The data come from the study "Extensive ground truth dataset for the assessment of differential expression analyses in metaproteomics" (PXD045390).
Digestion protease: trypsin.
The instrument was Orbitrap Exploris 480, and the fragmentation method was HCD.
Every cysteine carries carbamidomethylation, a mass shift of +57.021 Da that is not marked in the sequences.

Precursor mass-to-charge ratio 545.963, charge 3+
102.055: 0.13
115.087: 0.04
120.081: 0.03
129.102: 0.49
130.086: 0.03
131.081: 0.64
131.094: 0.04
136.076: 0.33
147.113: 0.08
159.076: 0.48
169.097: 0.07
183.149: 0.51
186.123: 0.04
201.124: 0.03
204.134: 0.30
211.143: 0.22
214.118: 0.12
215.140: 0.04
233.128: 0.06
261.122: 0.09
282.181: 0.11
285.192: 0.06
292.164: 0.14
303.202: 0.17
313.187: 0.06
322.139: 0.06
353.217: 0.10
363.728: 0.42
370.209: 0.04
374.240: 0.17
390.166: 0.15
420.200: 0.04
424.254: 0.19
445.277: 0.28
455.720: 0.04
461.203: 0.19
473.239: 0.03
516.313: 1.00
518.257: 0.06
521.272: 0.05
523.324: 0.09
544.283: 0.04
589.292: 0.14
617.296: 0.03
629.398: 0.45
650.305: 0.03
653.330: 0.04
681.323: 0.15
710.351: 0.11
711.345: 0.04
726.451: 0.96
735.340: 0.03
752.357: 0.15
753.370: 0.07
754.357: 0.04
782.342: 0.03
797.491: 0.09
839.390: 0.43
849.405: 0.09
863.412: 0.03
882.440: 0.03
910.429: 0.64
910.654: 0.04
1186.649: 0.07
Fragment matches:
| m/z | ion |
|---|---|
| 147.113 | y1 +K |
| 204.134 | y2 +G |
| 303.202 | y3 +V |
| 374.240 | y4 +A |
| 445.277 | y5 +A |
| 516.313 | y6 +A |
| 629.398 | y7 +I |
| 726.451 | y8 +P |
| 363.728 | y8(2+) |
| 797.491 | y9 +A |
| 1186.649 | y12 +PYE |
| 159.076 | b2 +SA |
| 322.139 | b3 +Y |
| 710.351 | b6 +KPY |
| 839.390 | b7 +E |
| 420.200 | b7(2+) |
| 910.429 | b8 +A |
| 455.720 | b8(2+) |
| 129.102 | y1-H2O |
| 130.086 | y1-NH3 |
| 186.123 | y2-H2O |
| 285.192 | y3-H2O |
| 131.081 | a2 |
| 882.440 | a8 |
| 169.097 | AP internal |
| 183.149 | PI-CO internal |
| 211.143 | PI internal |
| 214.118 | AAA internal |
| 233.128 | PY-CO internal |
| 261.122 | PY internal |
| 282.181 | API internal |
| 292.164 | YK internal |
| 313.187 | AAAV internal |
| 353.217 | APIA internal |
| 390.166 | PYE internal |
| 424.254 | PIAAA internal |
| 461.203 | PYEA internal |
| 518.257 | KPYE internal |
| 523.324 | PIAAAV internal |
| 102.055 | immonium E |
| 136.076 | immonium Y |
Likeliest peptide: SAYKPYEAPIAAAVGK (high)
Chemical formula: C76H118N18O22
Backbone bonds with an ion: 13 of 15
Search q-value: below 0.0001
Order not fixed by the main ion series: S1-A2, P5-Y6